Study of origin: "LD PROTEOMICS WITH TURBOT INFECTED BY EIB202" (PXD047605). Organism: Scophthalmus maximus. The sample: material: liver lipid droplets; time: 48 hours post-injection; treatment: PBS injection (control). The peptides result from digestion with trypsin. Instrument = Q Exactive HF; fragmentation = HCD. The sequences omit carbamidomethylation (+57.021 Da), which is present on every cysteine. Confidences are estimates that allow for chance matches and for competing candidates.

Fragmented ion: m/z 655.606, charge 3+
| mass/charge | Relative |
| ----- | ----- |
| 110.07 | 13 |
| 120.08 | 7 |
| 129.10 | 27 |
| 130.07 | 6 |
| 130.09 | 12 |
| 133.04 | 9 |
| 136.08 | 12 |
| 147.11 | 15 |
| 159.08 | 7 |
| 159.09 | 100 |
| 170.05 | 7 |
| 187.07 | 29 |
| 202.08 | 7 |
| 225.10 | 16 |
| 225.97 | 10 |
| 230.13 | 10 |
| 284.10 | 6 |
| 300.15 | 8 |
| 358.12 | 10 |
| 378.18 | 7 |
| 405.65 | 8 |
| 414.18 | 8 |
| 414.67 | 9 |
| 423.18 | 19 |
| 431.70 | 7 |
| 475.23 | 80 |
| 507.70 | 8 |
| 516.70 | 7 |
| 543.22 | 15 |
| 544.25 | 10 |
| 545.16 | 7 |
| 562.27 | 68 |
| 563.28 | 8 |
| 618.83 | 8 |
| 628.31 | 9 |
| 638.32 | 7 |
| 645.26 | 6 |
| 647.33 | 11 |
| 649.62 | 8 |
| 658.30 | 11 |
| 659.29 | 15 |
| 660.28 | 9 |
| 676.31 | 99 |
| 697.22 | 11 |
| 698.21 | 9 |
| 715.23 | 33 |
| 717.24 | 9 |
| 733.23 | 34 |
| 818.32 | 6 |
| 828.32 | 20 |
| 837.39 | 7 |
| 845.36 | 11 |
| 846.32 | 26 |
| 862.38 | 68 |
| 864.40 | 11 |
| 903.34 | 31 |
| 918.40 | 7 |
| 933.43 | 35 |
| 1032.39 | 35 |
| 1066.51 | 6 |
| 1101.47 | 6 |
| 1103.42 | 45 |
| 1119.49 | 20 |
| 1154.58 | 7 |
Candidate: SHCCSTLGEAWNSPCAK
Assignment confidence: very strong, 99%
Could also be: n/a
Elemental formula: C79H121N25O28S3 | Calculated mass: 1963.7975 Da | Share of listed intensity explained: 81% | Precursor neutral mass: 1963.796 Da
Peak identities: {"110.07": "imm. H", "129.10": "y1-H2O", "130.09": "y1-NH3", "133.04": "imm. C(cam)", "147.11": "y1", "159.08": "int. GE-CO", "159.09": "imm. W", "187.07": "int. GE", "202.08": "int. NS", "225.10": "b2", "300.15": "int. LGE", "358.12": "b6-H2O(2+)", "378.18": "y3", "423.18": "y7-NH3(2+)", "431.70": "y7(2+)", "475.23": "y4", "507.70": "b9-H2O(2+)", "516.70": "b9(2+)", "544.25": "y5-H2O", "545.16": "b4", "562.27": "y5", "645.26": "b11(2+)", "658.30": "y6-H2O", "659.29": "y6-NH3", "676.31": "y6", "715.23": "b6-H2O", "733.23": "b6", "828.32": "b7-H2O", "845.36": "y7-NH3", "846.32": "b7", "862.38": "y7", "903.34": "b8", "933.43": "y8", "1032.39": "b9", "1101.47": "y10-H2O", "1103.42": "b10", "1119.49": "y10"}